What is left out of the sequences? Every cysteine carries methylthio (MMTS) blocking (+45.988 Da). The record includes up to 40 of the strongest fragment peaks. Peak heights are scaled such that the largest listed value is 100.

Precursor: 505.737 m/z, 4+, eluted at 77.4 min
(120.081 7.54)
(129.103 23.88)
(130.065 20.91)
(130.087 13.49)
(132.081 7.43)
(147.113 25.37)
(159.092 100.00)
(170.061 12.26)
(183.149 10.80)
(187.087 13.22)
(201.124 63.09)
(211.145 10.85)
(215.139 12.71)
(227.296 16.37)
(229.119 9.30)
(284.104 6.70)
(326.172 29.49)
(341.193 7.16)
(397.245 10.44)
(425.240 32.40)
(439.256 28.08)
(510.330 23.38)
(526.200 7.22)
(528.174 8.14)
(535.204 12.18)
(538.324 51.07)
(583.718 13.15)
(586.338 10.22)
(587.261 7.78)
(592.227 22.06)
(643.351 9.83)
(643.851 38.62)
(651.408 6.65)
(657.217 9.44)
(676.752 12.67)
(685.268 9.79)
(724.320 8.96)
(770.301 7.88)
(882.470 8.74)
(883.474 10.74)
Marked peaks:
- y(1)-H2O, 129.103
- y(1)-NH3, 130.087
- y(1), 147.113
- imm(W), 159.092
- a(2), 183.149
- int(LD-CO), 201.124
- b(2), 211.145
- int(LD), 229.119
- int(PLD), 326.172
- y(3), 341.193
- int(PLDV), 425.240
- b(4), 439.256
- a(5), 510.330
- y(9)-H2O^2, 526.200
- y(9)^2, 535.204
- b(5), 538.324
- y(10)-NH3^2, 583.718
- y(5), 587.261
- y(10)^2, 592.227
- b(6), 651.408
- y(11)-NH3^2, 676.752
- y(11)^2, 685.268
- y(6), 724.320
Sequence: IPLDVIWNDDDHMDGHK [high, 99%]
Mods: none | Formula: C88H130N24O29S | Calculated monoisotopic mass: 2018.9156 Da | Intensity explained: 71% | Bonds covered: 10 of 16 | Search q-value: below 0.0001 | Observed mass: 2018.919 Da

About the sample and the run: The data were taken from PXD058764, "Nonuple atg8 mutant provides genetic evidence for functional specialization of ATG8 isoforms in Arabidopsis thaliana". The sample analysed here came from Arabidopsis thaliana. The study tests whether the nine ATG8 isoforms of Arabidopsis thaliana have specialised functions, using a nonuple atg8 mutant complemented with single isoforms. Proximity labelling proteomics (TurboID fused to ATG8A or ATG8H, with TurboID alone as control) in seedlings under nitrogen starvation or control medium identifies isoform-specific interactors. Experimental condition: strain: Col-0; material: seedlings, 7-day-old; extract: streptavidin pull-down of biotinylated proteins, on-bead trypsin digest. Proteins were digested with trypsin. These are HCD spectra acquired on Orbitrap Exploris 480.